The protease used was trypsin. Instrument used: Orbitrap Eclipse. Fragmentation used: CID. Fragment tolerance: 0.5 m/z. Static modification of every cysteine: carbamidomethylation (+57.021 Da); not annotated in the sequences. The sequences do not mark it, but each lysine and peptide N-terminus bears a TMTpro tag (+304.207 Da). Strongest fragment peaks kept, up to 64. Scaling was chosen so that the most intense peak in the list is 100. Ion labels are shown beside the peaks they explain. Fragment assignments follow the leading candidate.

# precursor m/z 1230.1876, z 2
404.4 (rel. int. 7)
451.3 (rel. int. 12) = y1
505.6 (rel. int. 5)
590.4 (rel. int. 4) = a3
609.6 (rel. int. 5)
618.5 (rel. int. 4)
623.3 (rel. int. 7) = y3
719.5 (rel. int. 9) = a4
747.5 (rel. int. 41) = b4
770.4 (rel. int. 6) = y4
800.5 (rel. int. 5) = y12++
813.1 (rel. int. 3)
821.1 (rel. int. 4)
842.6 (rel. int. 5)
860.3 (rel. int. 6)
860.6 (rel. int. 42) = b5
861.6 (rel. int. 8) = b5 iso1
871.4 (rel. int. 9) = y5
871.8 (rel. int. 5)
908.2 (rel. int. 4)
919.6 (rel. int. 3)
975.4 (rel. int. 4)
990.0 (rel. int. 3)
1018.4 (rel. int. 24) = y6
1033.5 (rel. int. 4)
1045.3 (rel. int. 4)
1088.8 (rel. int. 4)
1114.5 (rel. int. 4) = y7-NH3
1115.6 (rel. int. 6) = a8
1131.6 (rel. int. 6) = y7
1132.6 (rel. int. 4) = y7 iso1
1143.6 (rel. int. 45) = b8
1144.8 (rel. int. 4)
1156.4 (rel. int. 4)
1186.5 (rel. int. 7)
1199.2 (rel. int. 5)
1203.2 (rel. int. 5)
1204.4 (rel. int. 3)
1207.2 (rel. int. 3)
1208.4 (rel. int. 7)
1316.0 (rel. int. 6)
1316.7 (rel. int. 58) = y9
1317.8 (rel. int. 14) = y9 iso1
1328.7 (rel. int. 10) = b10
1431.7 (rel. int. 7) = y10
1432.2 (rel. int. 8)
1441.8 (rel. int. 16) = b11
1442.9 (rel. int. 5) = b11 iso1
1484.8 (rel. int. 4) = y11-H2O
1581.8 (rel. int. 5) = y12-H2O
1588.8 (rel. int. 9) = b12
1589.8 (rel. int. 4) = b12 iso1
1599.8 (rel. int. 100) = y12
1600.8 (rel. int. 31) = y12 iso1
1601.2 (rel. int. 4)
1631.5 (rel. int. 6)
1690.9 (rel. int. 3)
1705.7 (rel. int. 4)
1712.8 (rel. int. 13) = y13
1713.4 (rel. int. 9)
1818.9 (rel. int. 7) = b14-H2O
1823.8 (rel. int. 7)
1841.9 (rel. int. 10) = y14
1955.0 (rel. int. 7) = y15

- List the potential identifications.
  VTLELPADGQLFTFGDK, 0.99

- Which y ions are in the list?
  y1, y3, y4, y5, y6, y7, y9, y10, y12, y13, y14 and y15.

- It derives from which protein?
  Cytochrome (KY5_6931, A0A291QJP6), residues 588 to 604.

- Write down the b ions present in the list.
  b4, b5, b8, b10, b11 and b12.